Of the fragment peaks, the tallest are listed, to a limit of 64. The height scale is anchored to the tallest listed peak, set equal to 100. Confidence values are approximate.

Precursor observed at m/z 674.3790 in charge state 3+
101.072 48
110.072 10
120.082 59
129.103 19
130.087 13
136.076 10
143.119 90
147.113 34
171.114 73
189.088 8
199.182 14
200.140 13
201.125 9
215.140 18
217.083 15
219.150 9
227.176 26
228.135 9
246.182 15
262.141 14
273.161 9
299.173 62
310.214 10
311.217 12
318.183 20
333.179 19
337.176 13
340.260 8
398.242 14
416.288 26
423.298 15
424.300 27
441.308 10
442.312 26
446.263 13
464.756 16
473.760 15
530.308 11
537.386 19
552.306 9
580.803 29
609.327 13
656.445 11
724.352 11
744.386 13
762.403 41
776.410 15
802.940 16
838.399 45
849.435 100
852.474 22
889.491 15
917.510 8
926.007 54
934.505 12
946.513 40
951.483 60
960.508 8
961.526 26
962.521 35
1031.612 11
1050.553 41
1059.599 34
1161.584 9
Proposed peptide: VAFVSRGTQLLSSGSDGLVK (prob. 99%)
Mods: none
Elemental formula: C88H149N25O29
Mass error: +9.8 ppm
Ion assignments:
101.072 48 Q immonium
110.072 10 none
120.082 59 F immonium
129.103 19 y(1)-H2O
130.087 13 y(1)-NH3
136.076 10 none
143.119 90 a(2)
147.113 34 y(1)
171.114 73 b(2)
189.088 8 none
199.182 14 internal LL-CO
200.140 13 none
201.125 9 internal LS
215.140 18 none
217.083 15 none
219.150 9 none
227.176 26 internal LL
228.135 9 none
246.182 15 y(2)
262.141 14 none
273.161 9 none
299.173 62 none
310.214 10 none
311.217 12 none
318.183 20 b(3)
333.179 19 none
337.176 13 none
340.260 8 none
398.242 14 none
416.288 26 y(4)
423.298 15 none
424.300 27 none
441.308 10 none
442.312 26 none
446.263 13 none
464.756 16 b(9)-H2O(2+)
473.760 15 b(9)(2+)
530.308 11 b(10)(2+)
537.386 19 none
552.306 9 none
580.803 29 none
609.327 13 none
656.445 11 none
724.352 11 none
744.386 13 y(8)-H2O
762.403 41 y(8)
776.410 15 none
802.940 16 y(16)(2+)
838.399 45 none
849.435 100 y(9)
852.474 22 y(17)(2+)
889.491 15 none
917.510 8 none
926.007 54 y(18)(2+)
934.505 12 none
946.513 40 b(9)
951.483 60 none
960.508 8 none
961.526 26 y(19)(2+)
962.521 35 y(10)
1031.612 11 none
1050.553 41 none
1059.599 34 b(10)
1161.584 9 none
Apparently also in the isolation window: GLQVLNDYLADK, 2+, precursor 674.87. Ions: y(2) 262.141, b(3) 299.173, y(3) 333.179, b(4) 398.242, y(4) 446.263, y(5) 609.327, y(6) 724.352, y(7) 838.399, y(8) 951.483, y(9) 1050.553

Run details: The sample derives from Homo sapiens. Experimental condition: method: Q Exactive, LC-MS/MS. Proteolysis was carried out with trypsin. Note that fragmentation was by HCD.